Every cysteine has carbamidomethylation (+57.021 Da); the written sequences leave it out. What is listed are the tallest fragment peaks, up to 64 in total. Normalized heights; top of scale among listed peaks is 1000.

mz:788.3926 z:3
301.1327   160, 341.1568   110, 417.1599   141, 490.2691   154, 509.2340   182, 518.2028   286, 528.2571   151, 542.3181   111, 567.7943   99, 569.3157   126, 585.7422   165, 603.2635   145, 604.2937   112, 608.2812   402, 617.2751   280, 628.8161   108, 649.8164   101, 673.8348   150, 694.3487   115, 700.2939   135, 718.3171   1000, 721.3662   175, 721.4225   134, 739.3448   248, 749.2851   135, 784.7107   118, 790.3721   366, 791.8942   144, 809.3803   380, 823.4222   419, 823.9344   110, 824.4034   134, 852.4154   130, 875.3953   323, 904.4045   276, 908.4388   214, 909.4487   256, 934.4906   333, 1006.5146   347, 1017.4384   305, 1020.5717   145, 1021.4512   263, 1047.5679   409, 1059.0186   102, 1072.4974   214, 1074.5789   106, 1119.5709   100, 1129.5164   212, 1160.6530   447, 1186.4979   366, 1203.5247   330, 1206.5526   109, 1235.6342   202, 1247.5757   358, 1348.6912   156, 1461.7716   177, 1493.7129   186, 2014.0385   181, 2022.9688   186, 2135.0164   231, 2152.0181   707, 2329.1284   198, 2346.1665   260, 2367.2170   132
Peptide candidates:
#1 IVGAPMHDLLLWNNATVTTCH 99%
Molecular formula: C104H163N29O30S2 | Matched intensity: 34% | Bonds covered: 10 of 20 | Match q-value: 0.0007 | From protein: C-1-tetrahydrofolate synthase, cytoplasmic (MTHFD1, P11586) | Precursor neutral mass: 2362.156 Da | Specificity: one end was not made by the enzyme | Order not fixed by the main ion series: I1-A4, P5-M6, H7-L9, N13-A15, T19-H21
Peak identities: y6 = 718.32; b11 = 1160.65; b15 2+ = 823.42; b10 = 1047.57; y10-NH3 = 1186.50; b9 = 934.49; y10 = 1203.52; y9 = 1017.44; y4 = 518.20; y5 = 617.28; y17 = 2022.97; y9 2+ = 509.23; int. LWNN = 528.26; y3 = 417.16; b6 = 569.32

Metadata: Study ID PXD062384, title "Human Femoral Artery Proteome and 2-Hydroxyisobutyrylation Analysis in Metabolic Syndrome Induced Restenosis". Sample species: Homo sapiens. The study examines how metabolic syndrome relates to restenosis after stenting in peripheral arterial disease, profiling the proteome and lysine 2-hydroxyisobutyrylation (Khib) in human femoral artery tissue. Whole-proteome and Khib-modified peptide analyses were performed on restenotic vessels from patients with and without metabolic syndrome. Protein cleavage by trypsin. Data were collected on timsTOF Pro. Fragments with a clear isotope pattern were recalculated as singly charged ions.